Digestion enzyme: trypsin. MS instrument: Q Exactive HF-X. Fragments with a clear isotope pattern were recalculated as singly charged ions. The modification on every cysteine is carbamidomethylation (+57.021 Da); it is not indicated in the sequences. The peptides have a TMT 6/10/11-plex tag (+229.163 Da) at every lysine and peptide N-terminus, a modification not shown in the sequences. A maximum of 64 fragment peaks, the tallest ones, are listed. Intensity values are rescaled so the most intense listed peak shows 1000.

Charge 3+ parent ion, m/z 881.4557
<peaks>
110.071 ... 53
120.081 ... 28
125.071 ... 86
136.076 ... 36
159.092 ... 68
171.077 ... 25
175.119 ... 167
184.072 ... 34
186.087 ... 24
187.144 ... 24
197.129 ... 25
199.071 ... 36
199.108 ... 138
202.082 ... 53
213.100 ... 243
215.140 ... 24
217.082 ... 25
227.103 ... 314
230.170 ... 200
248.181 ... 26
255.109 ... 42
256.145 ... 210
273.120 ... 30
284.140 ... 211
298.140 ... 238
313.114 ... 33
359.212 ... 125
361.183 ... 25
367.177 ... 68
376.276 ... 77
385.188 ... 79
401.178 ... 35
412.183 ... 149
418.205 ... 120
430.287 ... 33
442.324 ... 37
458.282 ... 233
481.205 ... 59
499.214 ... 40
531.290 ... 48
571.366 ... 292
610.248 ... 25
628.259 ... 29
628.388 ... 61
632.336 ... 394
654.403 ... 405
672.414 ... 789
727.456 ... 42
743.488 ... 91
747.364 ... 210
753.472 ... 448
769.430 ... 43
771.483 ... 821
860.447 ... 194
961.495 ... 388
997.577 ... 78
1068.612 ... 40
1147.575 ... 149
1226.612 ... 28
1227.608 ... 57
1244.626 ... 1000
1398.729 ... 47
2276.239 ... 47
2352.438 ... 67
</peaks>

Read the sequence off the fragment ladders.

The neutral mass calculated from the precursor m/z 881.4557 and charge 3+ is 2641.345 Da.

From the C-terminus, the y series, with water plus one proton (19.018) as its origin:
y1 175.119: +156.101 = R
y ion 361.183: +186.064 = tentatively W, or A + D, or E + G, order unknown
y ion 418.205: +57.022 = G
y ion 531.290: +113.085 = L/I
y ion 632.336: +101.046 = T
y ion 747.364: +115.028 = D
y ion 860.447: +113.083 = L/I
y ion 961.495: +101.048 = T
y ion 1147.575: +186.080 = W
y ion 1244.626: +97.051 = P
From the last y ion to the whole peptide (MH+): 1397.73 = a gap of unknown composition

We read the b series from the N-terminus, starting from a proton (1.007):
b1 359.212: +358.205 = E with the terminal +229.16
b2 458.282: +99.070 = V
b3 571.366: +113.084 = L/I
b4 672.414: +101.048 = T
b5 771.483: +99.069 = V
b7 997.577: +226.094 = tentatively E + P, order unknown
b8 1068.612: +71.035 = A
b ion 1398.729: +330.117 = a gap of unknown composition

Sequence with mass gaps: EVLTV[226.094]A[330.117]PWTLDTLG[186.064]R. L is written for L/I.

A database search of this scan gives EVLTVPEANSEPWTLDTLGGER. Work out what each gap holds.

226.094 Da is PE, whose residues add up to 226.095.
330.117 Da is NSE, whose residues add up to 330.118.
186.064 Da is GE, whose residues add up to 186.064.
The whole peptide comes to 2641.344 Da, against 2641.345 measured.

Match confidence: 99%
Ion assignments: W immonium = 159.092; y1 = 175.119; int. NS-H2O = 184.072; int. AN = 186.087; int. LT-CO = 187.144; int. VP = 197.129; int. SE-H2O = 199.071; int. PE-CO = 199.108; int. NS = 202.082; int. LT = 215.140; int. SE = 217.082; int. PE = 227.103; tag ion = 230.170; int. ANS-H2O = 255.109; int. PW-CO = 256.145; int. ANS = 273.120; int. PW = 284.140; int. PEA = 298.140; b1 = 359.212; y3 = 361.183; int. PWT-H2O = 367.177; int. PWT = 385.188; y4-NH3 = 401.178; int. PEAN = 412.183; y4 = 418.205; a2 = 430.287; b2 = 458.282; int. PEANS = 499.214; y5 = 531.290; b3 = 571.366; int. PEANSE = 628.259; y6 = 632.336; b4-H2O = 654.403; b4 = 672.414; a5 = 743.488; y7 = 747.364; b5-H2O = 753.472; b5 = 771.483; y8 = 860.447; y9 = 961.495; b7 = 997.577; b8 = 1068.612; y10 = 1147.575; y11-H2O = 1226.612; y11-NH3 = 1227.608; y11 = 1244.626; b11 = 1398.729